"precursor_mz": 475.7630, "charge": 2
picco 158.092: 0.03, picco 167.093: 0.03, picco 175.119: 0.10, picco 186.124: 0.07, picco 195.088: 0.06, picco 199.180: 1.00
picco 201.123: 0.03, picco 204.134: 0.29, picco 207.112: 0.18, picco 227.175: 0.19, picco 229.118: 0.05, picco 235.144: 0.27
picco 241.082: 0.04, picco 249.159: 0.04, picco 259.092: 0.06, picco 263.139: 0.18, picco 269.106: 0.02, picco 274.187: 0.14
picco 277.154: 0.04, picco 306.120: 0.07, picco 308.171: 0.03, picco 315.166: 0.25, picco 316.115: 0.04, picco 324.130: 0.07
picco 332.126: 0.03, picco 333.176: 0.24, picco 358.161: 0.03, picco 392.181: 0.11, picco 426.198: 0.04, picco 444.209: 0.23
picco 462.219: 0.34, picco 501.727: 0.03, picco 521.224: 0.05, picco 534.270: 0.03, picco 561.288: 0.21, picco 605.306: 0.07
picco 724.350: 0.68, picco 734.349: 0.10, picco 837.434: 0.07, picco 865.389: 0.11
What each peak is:
- 204.134: y2
- 333.176: y3
- 462.219: y4
- 561.288: y5
- 724.350: y6
- 837.434: y7
- 227.175: b2
- 186.124: y2-H2O
- 315.166: y3-H2O
- 444.209: y4-H2O
- 199.180: a2
- 201.123: internal-VE-CO
- 229.118: internal-VE
- 235.144: internal-YV-CO
- 241.082: internal-EE-H2O
- 249.159: internal-IY-CO
- 259.092: internal-EE
- 263.139: internal-YV
- 277.154: internal-IY
- 316.115: internal-EEG
- 358.161: internal-VEE
- 392.181: internal-YVE
- 521.224: internal-YVEE
Suggested sequence: LIYVEEGK
Match confidence: 0.99
Formula: C44H71N9O14; Precursor error: -0.6 ppm; Bonds covered: 6 of 7; Taxon: Ruegeria pomeroyi; Residues whose order the peaks leave open: G7-K8

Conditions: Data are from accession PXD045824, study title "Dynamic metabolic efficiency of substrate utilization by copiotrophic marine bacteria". Species in the dataset: Alteromonas macleodii and Ruegeria pomeroyi DSS-3. Conditions of this sample: strain: DSS-3; material: cells; medium: acetate. The proteins underwent trypsin digestion. These spectra were measured on Orbitrap Fusion.